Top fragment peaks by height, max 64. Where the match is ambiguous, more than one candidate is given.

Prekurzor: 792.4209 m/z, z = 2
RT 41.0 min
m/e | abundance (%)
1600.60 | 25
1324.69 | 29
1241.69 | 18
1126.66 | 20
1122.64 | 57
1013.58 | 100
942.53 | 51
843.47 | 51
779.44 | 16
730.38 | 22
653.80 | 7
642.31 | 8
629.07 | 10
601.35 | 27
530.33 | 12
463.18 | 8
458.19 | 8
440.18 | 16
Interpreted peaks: b4-H2O = 440.18 | b4 = 458.19 | y7 = 601.35 | b6 = 642.31 | y8 = 730.38 | y9 = 843.47 | y10 = 942.53 | y11 = 1013.58 | y12 = 1126.66 | y13 = 1241.69
Call: ENVDIAVIEAGLGGAR
Estimated confidence: 90%
Next best: n/a
Mods: none | Elemental formula: C67H114N20O24 | Theoretical neutral mass: 1582.8315 Da | Error: -2.7 ppm | Bonds covered: 7 of 15 | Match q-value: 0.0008

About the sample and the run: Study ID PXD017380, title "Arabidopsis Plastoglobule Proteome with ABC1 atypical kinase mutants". This one is from Arabidopsis thaliana. Conditions of this sample: strain: Col-0; time: 2.5 weeks growth; medium: soil, 16 hour photoperiod. Protease: trypsin. Measured on Q Exactive.